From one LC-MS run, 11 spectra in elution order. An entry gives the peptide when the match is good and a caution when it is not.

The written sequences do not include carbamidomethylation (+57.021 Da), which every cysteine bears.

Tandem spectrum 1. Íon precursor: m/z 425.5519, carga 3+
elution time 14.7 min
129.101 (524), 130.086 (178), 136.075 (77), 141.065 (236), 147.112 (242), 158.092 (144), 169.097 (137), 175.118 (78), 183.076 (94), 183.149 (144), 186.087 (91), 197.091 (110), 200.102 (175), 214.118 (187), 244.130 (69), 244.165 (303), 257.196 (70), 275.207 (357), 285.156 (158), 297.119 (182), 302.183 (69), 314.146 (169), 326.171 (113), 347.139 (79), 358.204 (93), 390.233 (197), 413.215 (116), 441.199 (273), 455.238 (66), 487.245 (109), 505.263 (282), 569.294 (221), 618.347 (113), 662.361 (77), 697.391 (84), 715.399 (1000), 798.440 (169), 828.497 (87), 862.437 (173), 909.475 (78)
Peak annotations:
147.112  y1
275.207  y2
390.233  y3
505.263  y4
618.347  y5
715.399  y6
358.204  y6²⁺
862.437  y7
214.118  b2
285.156  b3
413.215  b4
129.101  y1-H2O
130.086  y1-NH3
257.196  y2-H2O
244.130  y4-H2O²⁺
697.391  y6-H2O
798.440  y7-CH4SO
197.091  b2-NH3
158.092  internal NA-CO
186.087  internal NA
200.102  internal AQ
314.146  internal NAQ
326.171  internal PLD
347.139  internal AQM[Oxidation]
441.199  internal PLDD
569.294  internal PLDDK
Best match: VNAQM[Oxidation]PLDDKK (99%)

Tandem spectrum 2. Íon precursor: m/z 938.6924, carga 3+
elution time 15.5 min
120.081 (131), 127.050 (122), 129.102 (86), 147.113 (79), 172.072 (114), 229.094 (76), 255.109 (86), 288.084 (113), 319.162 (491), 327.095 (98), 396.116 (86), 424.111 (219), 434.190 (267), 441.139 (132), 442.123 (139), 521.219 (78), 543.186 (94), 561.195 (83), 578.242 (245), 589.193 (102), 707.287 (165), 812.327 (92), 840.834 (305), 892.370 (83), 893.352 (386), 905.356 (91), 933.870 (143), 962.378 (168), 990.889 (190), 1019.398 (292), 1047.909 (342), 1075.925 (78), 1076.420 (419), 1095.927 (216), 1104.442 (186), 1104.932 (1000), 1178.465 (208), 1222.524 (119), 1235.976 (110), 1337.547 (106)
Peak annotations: nothing assigned
Best match: no peptide assigned

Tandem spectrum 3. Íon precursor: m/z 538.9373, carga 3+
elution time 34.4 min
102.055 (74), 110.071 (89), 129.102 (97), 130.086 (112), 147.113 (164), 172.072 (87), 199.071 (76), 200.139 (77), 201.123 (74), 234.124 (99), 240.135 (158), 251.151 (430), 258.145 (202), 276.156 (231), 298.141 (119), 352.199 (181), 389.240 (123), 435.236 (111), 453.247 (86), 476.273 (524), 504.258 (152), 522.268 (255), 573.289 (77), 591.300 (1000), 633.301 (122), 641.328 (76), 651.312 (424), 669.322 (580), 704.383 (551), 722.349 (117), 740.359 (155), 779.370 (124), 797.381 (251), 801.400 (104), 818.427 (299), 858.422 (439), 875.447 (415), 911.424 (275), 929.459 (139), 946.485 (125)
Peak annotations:
147.113  y1
276.156  y2
389.240  y3
476.273  y4
591.300  y5
704.383  y6
818.427  y7
875.447  y8
946.485  y9
251.151  b2
352.199  b3
453.247  b4
669.322  b6
740.359  b7
797.381  b8
911.424  b9
129.102  y1-H2O
130.086  y1-NH3
258.145  y2-H2O
573.289  y5-H2O
801.400  y7-NH3
858.422  y8-NH3
929.459  y9-NH3
435.236  b4-H2O
522.268  b5-H2O
651.312  b6-H2O
722.349  b7-H2O
779.370  b8-H2O
641.328  a6
172.072  internal GN
201.123  internal SL
102.055  E immonium
110.071  H immonium
Best match: LHTTSEAGNLDSLEK (99%)

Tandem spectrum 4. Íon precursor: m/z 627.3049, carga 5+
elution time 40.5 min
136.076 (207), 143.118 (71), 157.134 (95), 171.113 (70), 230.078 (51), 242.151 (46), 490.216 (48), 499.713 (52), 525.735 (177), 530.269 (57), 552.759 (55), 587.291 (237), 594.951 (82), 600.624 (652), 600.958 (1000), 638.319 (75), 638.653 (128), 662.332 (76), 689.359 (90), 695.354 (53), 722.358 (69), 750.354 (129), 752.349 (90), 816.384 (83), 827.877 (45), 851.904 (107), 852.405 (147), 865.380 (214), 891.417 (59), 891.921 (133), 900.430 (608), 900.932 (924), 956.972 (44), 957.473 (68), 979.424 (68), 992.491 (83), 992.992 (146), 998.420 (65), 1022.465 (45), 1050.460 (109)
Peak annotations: nothing assigned
Best match: unidentified

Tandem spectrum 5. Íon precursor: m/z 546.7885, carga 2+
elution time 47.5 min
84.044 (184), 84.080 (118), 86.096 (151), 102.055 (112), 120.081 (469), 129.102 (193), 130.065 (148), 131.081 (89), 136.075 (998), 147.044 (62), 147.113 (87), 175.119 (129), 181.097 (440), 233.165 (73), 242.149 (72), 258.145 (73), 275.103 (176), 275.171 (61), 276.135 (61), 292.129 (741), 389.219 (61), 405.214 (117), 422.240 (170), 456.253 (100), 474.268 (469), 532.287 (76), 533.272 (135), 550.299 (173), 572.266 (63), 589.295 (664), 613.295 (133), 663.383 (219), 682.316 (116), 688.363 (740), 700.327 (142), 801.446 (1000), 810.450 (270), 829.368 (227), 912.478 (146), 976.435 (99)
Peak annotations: nothing assigned
Best match: no confident match
Several fragments fit a peptide of similar m/z: KPGTDNSEFLQFQK (3+, m/z 546.94): y1 147.113, y2 275.171, y3 422.240, y4 550.299, b6 613.295, y5 663.383, b7 700.327, y6 810.450, b8 829.368, b9 976.435

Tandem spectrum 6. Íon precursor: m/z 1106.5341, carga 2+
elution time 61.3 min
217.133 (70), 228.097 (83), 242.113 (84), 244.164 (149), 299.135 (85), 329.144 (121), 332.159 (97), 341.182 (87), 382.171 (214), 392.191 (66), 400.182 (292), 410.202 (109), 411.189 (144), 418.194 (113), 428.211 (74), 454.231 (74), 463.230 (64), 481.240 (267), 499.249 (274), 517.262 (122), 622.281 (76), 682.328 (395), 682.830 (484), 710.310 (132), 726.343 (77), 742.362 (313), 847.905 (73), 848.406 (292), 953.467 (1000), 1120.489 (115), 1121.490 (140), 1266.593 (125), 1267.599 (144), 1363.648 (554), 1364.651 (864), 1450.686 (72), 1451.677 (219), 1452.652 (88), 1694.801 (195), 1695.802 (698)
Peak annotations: nothing assigned
Best match: no peptide assigned
Several fragments fit a peptide of similar m/z: ASSATVPFSPPTDPNPQSGEPK (2+, m/z 1106.03): y2 244.164, b5 418.194, b6 517.262, y9 953.467, y12 1266.593, y13 1363.648, y14 1450.686, b17 1694.801

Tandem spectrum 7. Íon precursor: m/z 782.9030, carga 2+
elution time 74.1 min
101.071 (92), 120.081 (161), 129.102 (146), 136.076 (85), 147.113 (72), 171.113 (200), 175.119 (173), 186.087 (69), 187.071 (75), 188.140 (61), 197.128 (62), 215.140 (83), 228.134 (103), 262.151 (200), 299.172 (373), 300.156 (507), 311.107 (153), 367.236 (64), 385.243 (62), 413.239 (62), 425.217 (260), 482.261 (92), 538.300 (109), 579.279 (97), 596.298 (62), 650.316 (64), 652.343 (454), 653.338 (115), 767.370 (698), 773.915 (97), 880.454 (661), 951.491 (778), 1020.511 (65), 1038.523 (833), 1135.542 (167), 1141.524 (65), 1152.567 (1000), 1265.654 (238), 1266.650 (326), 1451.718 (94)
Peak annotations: nothing assigned
Best match: not identified

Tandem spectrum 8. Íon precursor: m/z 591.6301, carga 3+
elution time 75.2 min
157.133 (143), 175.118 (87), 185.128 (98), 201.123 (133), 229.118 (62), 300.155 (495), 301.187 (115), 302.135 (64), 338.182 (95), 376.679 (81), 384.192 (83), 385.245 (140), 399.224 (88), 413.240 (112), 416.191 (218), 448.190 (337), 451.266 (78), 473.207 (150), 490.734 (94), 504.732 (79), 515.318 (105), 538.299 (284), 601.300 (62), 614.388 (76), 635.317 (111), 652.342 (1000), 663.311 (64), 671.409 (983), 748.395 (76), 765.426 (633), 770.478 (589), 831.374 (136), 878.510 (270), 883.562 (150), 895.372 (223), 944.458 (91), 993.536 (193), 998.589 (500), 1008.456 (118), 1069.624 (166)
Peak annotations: nothing assigned
Best match: unassigned
Several fragments fit a peptide of similar m/z: LADLVGVTLGPK (2+, m/z 591.86): b2 185.128, b3 300.155, y3 301.187, b4 413.240, y5 515.318, y6 614.388, y7 671.409, y8 770.478, y9 883.562, y10 998.589, y11 1069.624

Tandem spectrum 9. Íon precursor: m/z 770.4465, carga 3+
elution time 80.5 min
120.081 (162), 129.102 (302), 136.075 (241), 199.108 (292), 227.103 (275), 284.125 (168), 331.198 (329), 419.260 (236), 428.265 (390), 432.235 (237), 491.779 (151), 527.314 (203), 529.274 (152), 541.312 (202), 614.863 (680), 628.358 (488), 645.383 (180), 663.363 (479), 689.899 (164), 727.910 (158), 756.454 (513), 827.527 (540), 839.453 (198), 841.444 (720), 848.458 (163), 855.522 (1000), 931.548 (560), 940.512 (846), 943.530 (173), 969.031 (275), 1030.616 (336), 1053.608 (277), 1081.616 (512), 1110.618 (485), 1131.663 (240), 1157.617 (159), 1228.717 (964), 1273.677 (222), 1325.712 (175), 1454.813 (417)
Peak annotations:
931.548  y8
1030.616  y9
1131.663  y10
1228.717  y11
614.863  y11²⁺
1454.813  y13
727.910  y13²⁺
432.235  b3
628.358  b5
756.454  b6
855.522  b7
428.265  b7²⁺
1081.616  b9
541.312  b9²⁺
689.899  b12²⁺
848.458  b15²⁺
969.031  b17²⁺
129.102  y1-H2O
419.260  b7-H2O²⁺
839.453  b15-H2O²⁺
827.527  a7
199.108  internal PT
227.103  internal PE
120.081  F immonium
Best match: RFQPVKVPEPTVSETIQILK (99%)

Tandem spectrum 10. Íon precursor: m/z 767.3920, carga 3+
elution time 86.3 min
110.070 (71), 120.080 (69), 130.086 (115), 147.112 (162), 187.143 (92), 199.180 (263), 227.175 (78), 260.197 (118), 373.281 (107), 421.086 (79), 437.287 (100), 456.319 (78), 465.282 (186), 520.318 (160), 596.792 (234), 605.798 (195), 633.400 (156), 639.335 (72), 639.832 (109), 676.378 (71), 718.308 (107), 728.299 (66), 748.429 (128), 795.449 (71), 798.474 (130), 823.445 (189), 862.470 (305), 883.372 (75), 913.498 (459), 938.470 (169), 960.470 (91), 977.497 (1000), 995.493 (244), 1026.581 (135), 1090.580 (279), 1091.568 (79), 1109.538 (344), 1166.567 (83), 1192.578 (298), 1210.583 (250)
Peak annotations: nothing assigned
Best match: no peptide assigned

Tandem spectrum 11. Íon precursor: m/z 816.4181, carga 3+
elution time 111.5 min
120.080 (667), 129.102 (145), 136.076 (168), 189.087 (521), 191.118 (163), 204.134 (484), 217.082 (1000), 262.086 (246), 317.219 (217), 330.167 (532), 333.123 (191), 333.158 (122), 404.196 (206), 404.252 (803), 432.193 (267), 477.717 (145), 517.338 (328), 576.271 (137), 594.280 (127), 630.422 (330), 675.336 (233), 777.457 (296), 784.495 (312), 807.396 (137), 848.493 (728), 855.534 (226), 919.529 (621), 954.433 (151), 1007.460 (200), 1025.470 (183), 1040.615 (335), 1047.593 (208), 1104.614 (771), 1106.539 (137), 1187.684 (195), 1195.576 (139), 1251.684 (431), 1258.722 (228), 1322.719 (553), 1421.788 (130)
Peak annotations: nothing assigned
Best match: unknown
Several fragments fit a peptide of similar m/z: SEIYTVNM[Oxidation]AVAFGQAAM[Oxidation]LLSLGK (3+, m/z 816.09): y2 204.134, b2 217.082, y3 317.219, b3 330.167, y4 404.252, y5 517.338, b5 594.280, y6 630.422, y7 777.457, y8 848.493, y9 919.529, y10 1047.593, y11 1104.614, y12 1251.684, y13 1322.719, y14 1421.788

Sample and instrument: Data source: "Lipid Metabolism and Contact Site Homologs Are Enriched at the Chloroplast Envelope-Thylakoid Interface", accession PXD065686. Species: Lathyrus oleraceus. Sample conditions: material: chloroplast membrane fraction; extract: sucrose gradient membrane fraction, in-gel tryptic digest. The proteins were cleaved with trypsin. Measurements were performed with Orbitrap Eclipse as the instrument.